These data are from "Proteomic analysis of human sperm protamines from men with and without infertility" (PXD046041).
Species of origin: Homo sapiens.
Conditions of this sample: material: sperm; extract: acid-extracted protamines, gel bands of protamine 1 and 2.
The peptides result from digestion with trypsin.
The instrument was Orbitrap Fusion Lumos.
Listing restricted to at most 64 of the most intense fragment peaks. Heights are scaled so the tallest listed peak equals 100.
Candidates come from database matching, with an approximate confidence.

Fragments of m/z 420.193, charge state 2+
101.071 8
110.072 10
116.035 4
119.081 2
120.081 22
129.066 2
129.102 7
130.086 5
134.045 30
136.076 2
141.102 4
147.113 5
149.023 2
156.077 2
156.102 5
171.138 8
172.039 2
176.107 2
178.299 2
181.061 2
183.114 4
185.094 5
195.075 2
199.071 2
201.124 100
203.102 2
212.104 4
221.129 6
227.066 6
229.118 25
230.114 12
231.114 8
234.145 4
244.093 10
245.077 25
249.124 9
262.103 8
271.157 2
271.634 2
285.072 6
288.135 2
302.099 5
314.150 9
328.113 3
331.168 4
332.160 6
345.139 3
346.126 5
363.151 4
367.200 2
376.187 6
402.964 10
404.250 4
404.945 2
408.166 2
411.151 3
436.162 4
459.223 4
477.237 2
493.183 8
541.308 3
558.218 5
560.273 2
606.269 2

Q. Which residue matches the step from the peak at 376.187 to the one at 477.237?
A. Gap: 101.050 | Match: threonine (T) | Residue mass: 101.048

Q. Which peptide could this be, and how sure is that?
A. DIFTTQD
Est. probability: 95%
Other possibilities: -

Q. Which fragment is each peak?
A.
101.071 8 imm Q
110.072 10 unknown
116.035 4 y1-H2O
119.081 2 unknown
120.081 22 imm F
129.066 2 unknown
129.102 7 unknown
130.086 5 unknown
134.045 30 y1
136.076 2 unknown
141.102 4 unknown
147.113 5 unknown
149.023 2 unknown
156.077 2 unknown
156.102 5 unknown
171.138 8 unknown
172.039 2 unknown
176.107 2 unknown
178.299 2 unknown
181.061 2 unknown
183.114 4 unknown
185.094 5 internal-TT-H2O
195.075 2 unknown
199.071 2 unknown
201.124 100 a2
203.102 2 internal-TT
212.104 4 internal-TQ-H2O
221.129 6 internal-FT-CO
227.066 6 unknown
229.118 25 b2
230.114 12 internal-TQ
231.114 8 internal-FT-H2O
234.145 4 unknown
244.093 10 y2-H2O
245.077 25 y2-NH3
249.124 9 internal-FT
262.103 8 y2
271.157 2 unknown
271.634 2 unknown
285.072 6 unknown
288.135 2 unknown
302.099 5 unknown
314.150 9 unknown
328.113 3 unknown
331.168 4 unknown
332.160 6 unknown
345.139 3 y3-H2O
346.126 5 y3-NH3
363.151 4 y3
367.200 2 unknown
376.187 6 b3
402.964 10 unknown
404.250 4 unknown
404.945 2 unknown
408.166 2 unknown
411.151 3 unknown
436.162 4 unknown
459.223 4 b4-H2O
477.237 2 b4
493.183 8 unknown
541.308 3 unknown
558.218 5 unknown
560.273 2 b5-H2O
606.269 2 unknown

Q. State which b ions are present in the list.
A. b2, b3 and b4.